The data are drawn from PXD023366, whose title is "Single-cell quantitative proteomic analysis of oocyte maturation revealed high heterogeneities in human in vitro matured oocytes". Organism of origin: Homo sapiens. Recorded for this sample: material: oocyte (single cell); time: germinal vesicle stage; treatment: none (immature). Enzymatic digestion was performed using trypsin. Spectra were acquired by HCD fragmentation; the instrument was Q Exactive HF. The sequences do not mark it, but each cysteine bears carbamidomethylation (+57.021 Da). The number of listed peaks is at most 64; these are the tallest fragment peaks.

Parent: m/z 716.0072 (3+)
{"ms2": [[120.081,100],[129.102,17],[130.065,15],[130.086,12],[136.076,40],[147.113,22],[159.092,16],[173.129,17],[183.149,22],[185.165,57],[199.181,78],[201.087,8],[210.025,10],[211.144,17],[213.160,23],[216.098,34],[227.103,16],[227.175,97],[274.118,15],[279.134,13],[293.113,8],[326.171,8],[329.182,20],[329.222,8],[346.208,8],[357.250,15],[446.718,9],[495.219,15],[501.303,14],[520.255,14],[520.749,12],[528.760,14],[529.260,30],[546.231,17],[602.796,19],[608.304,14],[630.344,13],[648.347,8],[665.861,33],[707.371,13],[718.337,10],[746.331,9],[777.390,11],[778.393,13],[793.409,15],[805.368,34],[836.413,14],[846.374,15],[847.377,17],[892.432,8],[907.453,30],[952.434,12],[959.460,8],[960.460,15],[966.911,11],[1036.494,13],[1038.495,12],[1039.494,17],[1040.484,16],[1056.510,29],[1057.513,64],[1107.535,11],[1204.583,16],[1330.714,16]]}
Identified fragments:
* 147.113 = y1
* 346.208 = y3
* 718.337 = y6
* 805.368 = y7
* 952.434 = y8
* 213.160 = b2
* 1107.535 = b9
* 129.102 = y1-H2O
* 130.086 = y1-NH3
* 329.182 = y3-NH3
* 185.165 = a2
* 120.081 = imm F
* 136.076 = imm Y
* 159.092 = imm W
Sequences that fit: {"IVSWLEYESSFSNEEAQK": 0.90}
Calculated monoisotopic mass: 2144.9902 Da | Intensity explained: 29% | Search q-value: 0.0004 | Protein: Peptidyl-prolyl cis-trans isomerase FKBP4 (FKBP4, Q02790) | Position in protein: 296-313 | Observed mass: 2145.000 Da | Residues whose order the peaks leave open: I1-V2, S3-S9, N13-E15, A16-Q17